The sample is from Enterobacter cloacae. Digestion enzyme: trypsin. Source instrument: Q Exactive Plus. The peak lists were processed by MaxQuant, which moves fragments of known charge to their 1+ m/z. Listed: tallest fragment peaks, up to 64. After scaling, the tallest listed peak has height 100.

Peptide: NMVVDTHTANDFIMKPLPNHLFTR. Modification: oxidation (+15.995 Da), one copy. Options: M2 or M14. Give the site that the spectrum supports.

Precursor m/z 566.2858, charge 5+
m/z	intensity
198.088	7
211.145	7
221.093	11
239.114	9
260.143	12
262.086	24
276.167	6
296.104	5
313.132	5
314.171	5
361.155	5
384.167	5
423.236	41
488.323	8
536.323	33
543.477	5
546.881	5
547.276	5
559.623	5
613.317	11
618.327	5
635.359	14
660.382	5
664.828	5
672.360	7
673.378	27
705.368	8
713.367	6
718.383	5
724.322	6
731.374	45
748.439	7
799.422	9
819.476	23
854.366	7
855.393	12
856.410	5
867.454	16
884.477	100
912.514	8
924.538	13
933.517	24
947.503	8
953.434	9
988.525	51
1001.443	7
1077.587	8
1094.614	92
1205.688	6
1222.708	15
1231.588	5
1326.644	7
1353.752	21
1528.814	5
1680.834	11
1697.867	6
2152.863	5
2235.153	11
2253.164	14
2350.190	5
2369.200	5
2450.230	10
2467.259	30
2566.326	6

It is M2, and not M14, that fits b2 at 262.086, y11 at 1353.752 and y21 at 2467.259. The modified residue is M2: NM[+15.9949]VVDTHTANDFIMKPLPNHLFTR.

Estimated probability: 99%
Assigned peaks: {"884.477": "y7", "1094.614": "y9", "423.236": "y3", "536.323": "y4", "2467.259": "y21", "673.378": "y5", "262.086": "b2", "1353.752": "y11", "867.454": "y7-17", "1222.708": "y10", "2253.164": "y19", "260.143": "MK internal", "2235.153": "y19-18", "2450.230": "y21-17", "239.114": "TH internal", "1077.587": "y9-17", "672.360": "y17^3", "198.088": "b2-64", "211.145": "PL internal", "1205.688": "y10-17", "2566.326": "y22", "276.167": "y2", "2350.190": "y20-18", "361.155": "b3", "314.171": "VVD internal", "543.477": "y23^5"}